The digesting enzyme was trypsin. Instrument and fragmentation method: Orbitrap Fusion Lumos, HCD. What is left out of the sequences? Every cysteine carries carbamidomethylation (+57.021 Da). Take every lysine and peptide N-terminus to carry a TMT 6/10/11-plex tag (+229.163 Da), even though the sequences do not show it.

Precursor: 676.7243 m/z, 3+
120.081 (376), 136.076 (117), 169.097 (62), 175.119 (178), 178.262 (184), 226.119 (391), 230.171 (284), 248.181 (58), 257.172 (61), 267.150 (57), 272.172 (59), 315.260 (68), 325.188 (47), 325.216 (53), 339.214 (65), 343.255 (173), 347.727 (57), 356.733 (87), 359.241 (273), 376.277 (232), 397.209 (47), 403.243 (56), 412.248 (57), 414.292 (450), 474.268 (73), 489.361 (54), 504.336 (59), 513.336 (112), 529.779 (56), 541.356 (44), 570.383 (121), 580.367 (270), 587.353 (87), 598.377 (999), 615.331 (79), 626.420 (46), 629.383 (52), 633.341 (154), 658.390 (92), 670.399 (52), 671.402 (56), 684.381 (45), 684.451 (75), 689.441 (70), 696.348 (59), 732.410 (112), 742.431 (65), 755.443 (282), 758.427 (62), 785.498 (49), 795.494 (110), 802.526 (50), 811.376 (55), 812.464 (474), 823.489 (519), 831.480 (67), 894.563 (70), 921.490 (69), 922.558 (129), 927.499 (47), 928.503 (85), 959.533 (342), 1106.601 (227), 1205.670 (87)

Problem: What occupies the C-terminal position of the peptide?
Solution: Arginine, symbol R.

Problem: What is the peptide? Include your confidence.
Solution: LAPSPQVFFGPALDAIR, firm

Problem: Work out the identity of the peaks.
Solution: imm F at 120.081, internal AP at 169.097, y1 at 175.119, internal PQ at 226.119, tag ion at 230.171, a1 at 315.260, internal PQV at 325.188, b1 at 343.255, y3 at 359.241, internal PALD at 397.209, b2 at 414.292, y4 at 474.268, a4 at 570.383, b4-H2O at 580.367, y5 at 587.353, b4 at 598.377, y6 at 658.390, y7 at 755.443, a6 at 795.494, y8 at 812.464, b6 at 823.489, a7 at 894.563, b7 at 922.558, y9 at 959.533, y10 at 1106.601, y11 at 1205.670

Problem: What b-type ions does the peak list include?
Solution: b1, b2, b4, b6 and b7.

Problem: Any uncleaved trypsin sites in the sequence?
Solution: No, none.

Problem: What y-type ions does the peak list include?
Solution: y1, y3, y4, y5, y6, y7, y8, y9, y10 and y11.

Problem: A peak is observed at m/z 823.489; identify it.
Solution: m/z 823.489 corresponds to b6, i.e. the first 6 residues (LAPSPQ), charge 1+.